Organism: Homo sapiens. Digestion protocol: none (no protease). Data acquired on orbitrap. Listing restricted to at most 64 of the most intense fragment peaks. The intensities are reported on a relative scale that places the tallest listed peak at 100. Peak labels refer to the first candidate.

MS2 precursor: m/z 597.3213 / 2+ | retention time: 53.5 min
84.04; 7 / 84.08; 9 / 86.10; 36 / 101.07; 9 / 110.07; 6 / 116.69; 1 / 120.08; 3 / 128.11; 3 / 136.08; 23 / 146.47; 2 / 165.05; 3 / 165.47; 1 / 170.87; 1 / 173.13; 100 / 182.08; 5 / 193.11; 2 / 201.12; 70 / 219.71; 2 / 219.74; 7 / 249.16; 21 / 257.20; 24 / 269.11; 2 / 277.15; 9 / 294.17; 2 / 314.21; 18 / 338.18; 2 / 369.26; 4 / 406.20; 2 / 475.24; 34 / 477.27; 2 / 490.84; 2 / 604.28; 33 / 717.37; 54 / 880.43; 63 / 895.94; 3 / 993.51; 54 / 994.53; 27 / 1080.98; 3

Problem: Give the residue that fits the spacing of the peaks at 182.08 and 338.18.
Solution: They sit 156.10 apart, and that matches arginine (R) (residue mass 156.10).

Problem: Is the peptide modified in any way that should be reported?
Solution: Modifications to report: none.

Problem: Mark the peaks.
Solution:
y1: 182.08
y2: 338.18
y3: 475.24
y4: 604.28
y5: 717.37
y6: 880.43
y7: 993.51
b2: 201.12
b3: 314.21
b4: 477.27
a2: 173.13
internal-LY-CO: 249.16
internal-LY: 277.15
internal-HR: 294.17
internal-YIE: 406.20
immonium E-H2O: 84.04
immonium L/I: 86.10
immonium H: 110.07
immonium Y: 136.08

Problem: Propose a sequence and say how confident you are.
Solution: TVLYIEHRY
Assignment confidence: 0.99